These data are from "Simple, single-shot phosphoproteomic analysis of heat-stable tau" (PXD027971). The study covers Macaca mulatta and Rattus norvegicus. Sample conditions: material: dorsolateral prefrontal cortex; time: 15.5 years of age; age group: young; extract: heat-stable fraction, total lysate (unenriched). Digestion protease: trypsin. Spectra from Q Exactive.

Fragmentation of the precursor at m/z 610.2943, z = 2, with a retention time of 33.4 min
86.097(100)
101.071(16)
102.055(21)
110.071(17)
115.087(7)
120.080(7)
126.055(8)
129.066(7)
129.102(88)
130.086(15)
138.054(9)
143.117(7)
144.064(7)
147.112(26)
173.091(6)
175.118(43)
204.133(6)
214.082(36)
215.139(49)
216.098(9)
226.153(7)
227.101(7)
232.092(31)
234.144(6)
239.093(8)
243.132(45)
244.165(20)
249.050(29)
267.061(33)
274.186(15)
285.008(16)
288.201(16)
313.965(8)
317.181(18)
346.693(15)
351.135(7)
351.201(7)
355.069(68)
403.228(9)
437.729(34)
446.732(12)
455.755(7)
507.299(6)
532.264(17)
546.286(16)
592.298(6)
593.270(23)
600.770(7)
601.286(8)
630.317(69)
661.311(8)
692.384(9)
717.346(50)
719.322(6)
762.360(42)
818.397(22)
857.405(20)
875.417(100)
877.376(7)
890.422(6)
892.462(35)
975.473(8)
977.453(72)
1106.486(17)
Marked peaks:
y1 +R 175.118
y2 +V 274.186
y3 +E 403.228
y4 +E 532.264
y5 +Q[+0.9840] 661.311
y6 +T 762.360
y7 +Q 890.422
y8 +S 977.453
y9 +E 1106.486
b2 +IE 243.132
a2 215.139
prec-H2O^2 601.286
imm L/I 86.097
imm Q 101.071
imm E 102.055
Candidate: IESQTQ[+0.9840]EEVR (confidence 99%)
Molecular formula: C49H82N14O22
Calculated mass: 1218.5728 Da
Backbone bonds with an ion: 9 of 9
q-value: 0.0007